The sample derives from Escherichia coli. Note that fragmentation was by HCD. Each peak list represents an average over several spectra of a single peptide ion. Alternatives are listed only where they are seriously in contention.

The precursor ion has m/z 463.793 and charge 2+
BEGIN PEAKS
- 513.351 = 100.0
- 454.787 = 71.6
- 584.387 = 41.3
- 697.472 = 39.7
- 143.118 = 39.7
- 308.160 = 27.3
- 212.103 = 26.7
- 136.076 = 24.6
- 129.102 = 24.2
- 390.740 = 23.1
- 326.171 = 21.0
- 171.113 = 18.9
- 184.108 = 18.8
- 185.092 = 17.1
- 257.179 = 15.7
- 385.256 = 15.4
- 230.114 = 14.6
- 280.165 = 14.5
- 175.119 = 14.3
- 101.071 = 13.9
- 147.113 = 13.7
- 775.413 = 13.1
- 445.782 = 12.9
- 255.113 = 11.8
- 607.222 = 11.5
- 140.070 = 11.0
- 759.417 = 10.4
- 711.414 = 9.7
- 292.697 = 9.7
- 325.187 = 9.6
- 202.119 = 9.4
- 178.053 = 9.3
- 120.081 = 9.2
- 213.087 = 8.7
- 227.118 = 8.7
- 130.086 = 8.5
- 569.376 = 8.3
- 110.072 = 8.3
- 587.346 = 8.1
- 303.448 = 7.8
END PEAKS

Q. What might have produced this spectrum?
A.
* QTLAPLRK (99%)

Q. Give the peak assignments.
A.
m/z 147.11: y1
m/z 513.35: y4
m/z 257.18: y4++
m/z 584.39: y5
m/z 292.70: y5++
m/z 697.47: y6
m/z 230.11: b2
m/z 390.74: b7++
m/z 129.10: y1-H2O
m/z 130.09: y1-NH3
m/z 212.10: b2-H2O
m/z 213.09: b2-NH3
m/z 325.19: b3-H2O
m/z 326.17: b3-NH3
m/z 101.07: a1
m/z 202.12: a2
m/z 454.79: precursor-H2O++

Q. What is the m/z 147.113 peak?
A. m/z 147.113 is identified as y1, representing the last residue (K), charge 1+.

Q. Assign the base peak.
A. The peak at m/z 513.351 is y4: the last 4 residues (PLRK), charge 1+.

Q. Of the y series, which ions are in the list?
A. y1, y4, y5 and y6.

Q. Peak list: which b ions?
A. b2 and b7.